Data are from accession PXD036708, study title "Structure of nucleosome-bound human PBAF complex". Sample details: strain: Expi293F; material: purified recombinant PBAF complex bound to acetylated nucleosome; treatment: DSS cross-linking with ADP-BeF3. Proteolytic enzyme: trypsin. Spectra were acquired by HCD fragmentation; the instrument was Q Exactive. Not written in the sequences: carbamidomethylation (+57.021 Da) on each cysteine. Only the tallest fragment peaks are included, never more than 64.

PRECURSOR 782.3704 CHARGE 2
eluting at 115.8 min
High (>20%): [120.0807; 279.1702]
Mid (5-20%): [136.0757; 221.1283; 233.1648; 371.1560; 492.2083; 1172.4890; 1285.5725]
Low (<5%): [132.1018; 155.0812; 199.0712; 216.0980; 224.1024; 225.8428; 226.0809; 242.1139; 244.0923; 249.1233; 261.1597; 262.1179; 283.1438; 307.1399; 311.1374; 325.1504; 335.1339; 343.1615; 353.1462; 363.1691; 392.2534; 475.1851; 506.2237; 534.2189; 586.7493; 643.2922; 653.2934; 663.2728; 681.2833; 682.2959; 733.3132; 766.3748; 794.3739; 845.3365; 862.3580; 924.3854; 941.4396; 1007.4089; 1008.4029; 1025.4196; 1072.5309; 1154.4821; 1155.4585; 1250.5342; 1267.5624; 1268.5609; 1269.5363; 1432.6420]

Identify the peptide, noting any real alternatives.
1) TFNEPGSEYFIFL - 0.99

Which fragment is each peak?
immonium F 120.0807, y2 279.1702, b11 1285.5725, immonium Y 136.0757, a2 221.1283, b10 1172.4890, internal-EPGS 371.1560, b4 492.2083, b9 1025.4196, b2 249.1233, y9 1072.5309, y1 132.1018, internal-NE 244.0923, b8 862.3580, y2-H2O 261.1597, internal-PGSEY 534.2189, internal-PGSEYF 681.2833, b3 363.1691, internal-PGS 242.1139, internal-PG 155.0812, b11-H2O 1267.5624, internal-PGS-H2O 224.1024, internal-NE-H2O 226.0809, internal-YF 311.1374, b10-NH3 1155.4585, b9-NH3 1008.4029, b8-NH3 845.3365, internal-NE-CO 216.0980, y3 392.2534, b7 733.3132, internal-YF-CO 283.1438, b4-NH3 475.1851, internal-FN 262.1179, b9-H2O 1007.4089, b10-H2O 1154.4821, b12 1432.6420

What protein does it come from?
SWI/SNF-related matrix-associated actin-dependent regulator of chromatin subfamily A member 4 (SMARCA4, P51532), residues 1141 to 1153.

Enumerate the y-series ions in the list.
y1, y2, y3 and y9.

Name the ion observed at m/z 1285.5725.
The identity of the m/z 1285.5725 peak is b11: the first 11 residues (TFNEPGSEYFI), charge 1+.

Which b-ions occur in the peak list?
b2, b3, b4, b7, b8, b9, b10, b11 and b12.